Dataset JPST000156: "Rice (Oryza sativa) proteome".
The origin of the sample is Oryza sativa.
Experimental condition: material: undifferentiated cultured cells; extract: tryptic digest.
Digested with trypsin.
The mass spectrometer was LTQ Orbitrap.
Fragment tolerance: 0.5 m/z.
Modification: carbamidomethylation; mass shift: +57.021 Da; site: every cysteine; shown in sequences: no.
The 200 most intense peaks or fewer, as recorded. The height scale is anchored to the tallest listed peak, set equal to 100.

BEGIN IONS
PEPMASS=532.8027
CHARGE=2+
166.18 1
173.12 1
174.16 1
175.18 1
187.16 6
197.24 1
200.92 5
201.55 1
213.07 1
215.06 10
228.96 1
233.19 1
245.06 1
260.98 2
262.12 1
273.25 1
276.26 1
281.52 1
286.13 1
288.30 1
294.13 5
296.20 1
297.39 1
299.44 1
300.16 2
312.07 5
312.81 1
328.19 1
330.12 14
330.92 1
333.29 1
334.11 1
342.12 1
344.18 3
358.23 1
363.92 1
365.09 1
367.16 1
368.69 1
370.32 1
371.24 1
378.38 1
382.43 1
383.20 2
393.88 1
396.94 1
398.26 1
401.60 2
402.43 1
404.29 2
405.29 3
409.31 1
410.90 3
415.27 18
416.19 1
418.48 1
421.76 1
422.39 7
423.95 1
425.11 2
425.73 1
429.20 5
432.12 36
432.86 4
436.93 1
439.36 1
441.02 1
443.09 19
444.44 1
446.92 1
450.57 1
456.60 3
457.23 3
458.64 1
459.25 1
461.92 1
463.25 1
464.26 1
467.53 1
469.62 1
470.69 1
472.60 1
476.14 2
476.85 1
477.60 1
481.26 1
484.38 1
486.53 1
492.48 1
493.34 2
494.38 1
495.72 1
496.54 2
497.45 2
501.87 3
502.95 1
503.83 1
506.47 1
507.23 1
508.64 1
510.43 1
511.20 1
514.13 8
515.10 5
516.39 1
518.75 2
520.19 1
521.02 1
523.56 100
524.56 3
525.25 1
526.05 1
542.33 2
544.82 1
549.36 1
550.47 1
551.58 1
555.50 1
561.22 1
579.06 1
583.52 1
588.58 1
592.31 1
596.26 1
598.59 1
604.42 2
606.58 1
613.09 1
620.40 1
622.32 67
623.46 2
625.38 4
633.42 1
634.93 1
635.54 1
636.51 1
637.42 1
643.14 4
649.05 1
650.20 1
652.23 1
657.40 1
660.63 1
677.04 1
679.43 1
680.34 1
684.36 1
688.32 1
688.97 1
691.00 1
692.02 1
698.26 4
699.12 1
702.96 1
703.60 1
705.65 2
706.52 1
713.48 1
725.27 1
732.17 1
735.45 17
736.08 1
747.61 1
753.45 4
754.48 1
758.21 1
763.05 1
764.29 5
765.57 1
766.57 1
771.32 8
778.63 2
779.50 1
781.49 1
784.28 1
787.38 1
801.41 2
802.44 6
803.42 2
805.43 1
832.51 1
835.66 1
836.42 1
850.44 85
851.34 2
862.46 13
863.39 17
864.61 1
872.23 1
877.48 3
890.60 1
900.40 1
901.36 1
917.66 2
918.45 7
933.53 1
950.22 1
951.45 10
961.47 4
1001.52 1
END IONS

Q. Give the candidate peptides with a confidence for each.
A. LTDIVTQFK
Probability correct: 0.99

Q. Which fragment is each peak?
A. 523.56: precursor-H2O^2; 850.44: y7; 622.32: y5; 443.09: b4; 415.27: a4; 735.45: y6; 330.12: b3; 215.06: b2; 951.45: y8; 771.32: b7; 918.45: b8; 187.16: a2; 312.07: b3-H2O; 294.13: y2; 625.38: b6-H2O; 753.45: b7-H2O; 623.46: y5 13C; 851.34: y7 13C; 754.48: b7-H2O 13C

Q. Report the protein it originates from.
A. Eukaryotic translation initiation factor 5B (OsJ_19759, B9FJ04), residues 857 to 865; it is shared, with other genes numbering 2.

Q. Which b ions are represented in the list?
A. b2, b3, b4, b7 and b8.

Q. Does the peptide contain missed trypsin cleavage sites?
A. None were missed.